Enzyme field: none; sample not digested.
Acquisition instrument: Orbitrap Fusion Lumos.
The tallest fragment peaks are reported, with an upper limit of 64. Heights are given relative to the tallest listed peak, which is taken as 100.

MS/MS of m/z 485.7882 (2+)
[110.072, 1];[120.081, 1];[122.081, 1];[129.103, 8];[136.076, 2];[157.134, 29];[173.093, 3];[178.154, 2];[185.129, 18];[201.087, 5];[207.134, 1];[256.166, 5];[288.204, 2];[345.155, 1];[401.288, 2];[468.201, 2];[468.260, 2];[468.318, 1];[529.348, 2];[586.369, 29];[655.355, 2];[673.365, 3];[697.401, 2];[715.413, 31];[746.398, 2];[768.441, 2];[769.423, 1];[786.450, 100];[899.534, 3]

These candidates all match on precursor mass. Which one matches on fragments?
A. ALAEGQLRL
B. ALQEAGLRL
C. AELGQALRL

The peptide is ALAEGQLRL (A). Ion matches (b and y): 9 for A, 6 for B and 4 for C.

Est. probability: 99%
Annotation: y2 (288.204), y3 (401.288), y4 (529.348), y5 (586.369), y6 (715.413), y7 (786.450), y8 (899.534), b2 (185.129), b3 (256.166), y6-H2O (697.401), y7-H2O (768.441), y7-NH3 (769.423), a2 (157.134), int(AE-CO) (173.093), int(AE) (201.087)